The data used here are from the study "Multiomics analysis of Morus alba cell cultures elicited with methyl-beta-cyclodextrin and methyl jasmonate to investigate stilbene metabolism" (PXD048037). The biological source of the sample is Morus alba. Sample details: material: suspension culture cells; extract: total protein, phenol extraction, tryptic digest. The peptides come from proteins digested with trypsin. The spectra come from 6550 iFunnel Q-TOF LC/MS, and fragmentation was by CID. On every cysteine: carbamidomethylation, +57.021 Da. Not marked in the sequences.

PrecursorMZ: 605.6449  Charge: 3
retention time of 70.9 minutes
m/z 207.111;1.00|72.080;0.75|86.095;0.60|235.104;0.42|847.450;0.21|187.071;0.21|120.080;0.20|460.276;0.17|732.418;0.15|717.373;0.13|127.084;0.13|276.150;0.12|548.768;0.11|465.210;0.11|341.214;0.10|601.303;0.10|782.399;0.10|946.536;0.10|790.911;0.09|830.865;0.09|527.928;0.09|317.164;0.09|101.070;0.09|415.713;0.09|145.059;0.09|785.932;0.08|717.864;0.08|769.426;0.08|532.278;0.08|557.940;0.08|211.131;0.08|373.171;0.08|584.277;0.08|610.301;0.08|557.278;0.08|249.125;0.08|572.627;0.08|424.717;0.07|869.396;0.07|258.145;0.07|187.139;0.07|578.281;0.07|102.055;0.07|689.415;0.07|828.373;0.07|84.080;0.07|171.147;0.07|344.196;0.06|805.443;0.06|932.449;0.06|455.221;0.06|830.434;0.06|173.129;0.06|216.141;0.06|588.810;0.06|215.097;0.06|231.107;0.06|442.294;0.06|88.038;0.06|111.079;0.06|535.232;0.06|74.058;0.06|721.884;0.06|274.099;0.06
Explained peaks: 276.150 -> y2 +EK; 460.276 -> y4 +AI; 732.418 -> y6 +TK[Carbamyl]; 847.450 -> y7 +D; 946.536 -> y8 +V; 610.301 -> y11(2+) +SGE; 717.373 -> y13(2+) +TL; 790.911 -> y14(2+) +F; 235.104 -> b2 +SF; 869.396 -> b8; 258.145 -> y2-H2O; 830.434 -> y7-NH3; 415.713 -> y7-NH3(2+); 601.303 -> y11-H2O(2+); 782.399 -> y14-NH3(2+); 465.210 -> b4-H2O; 207.111 -> a2; 145.059 -> internal-SG; 187.071 -> internal-GE; 274.099 -> internal-SGE; 373.171 -> internal-SGEV; 72.080 -> immonium V; 84.080 -> immonium K-NH3; 86.095 -> immonium L/I; 88.038 -> immonium D; 102.055 -> immonium E; 120.080 -> immonium F
Sequence: SFFTLSGEVDTK[Carbamyl]AIEK
Probability correct: 0.80
Close rivals: other 0.20
Observed mass: 1813.913 Da